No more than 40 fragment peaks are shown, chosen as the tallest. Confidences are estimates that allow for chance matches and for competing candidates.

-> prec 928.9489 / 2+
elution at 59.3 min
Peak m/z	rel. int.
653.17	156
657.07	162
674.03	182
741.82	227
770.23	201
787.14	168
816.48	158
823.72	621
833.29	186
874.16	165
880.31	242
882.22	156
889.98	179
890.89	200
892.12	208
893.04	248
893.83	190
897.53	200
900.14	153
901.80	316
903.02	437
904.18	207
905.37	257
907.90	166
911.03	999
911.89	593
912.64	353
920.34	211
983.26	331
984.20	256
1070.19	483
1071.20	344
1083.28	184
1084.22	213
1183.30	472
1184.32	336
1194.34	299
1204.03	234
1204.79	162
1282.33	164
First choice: SNQNMVLSCSYDGVIVK, 0.75
Assigned peaks:
880.31,y8
983.26,y9 +C
1070.19,y10 +S
1183.30,y11 +L
1282.33,y12 +V
674.03,b6
787.14,b7 +L
874.16,b8 +S
657.07,b6-NH3
770.23,b7-NH3
984.20,y9 isotope
1071.20,y10 isotope
1184.32,y11 isotope

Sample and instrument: The enzyme used for digestion was trypsin. Frag. method: CID. Low-resolution MS/MS; allow 0.5 m/z on fragment masses.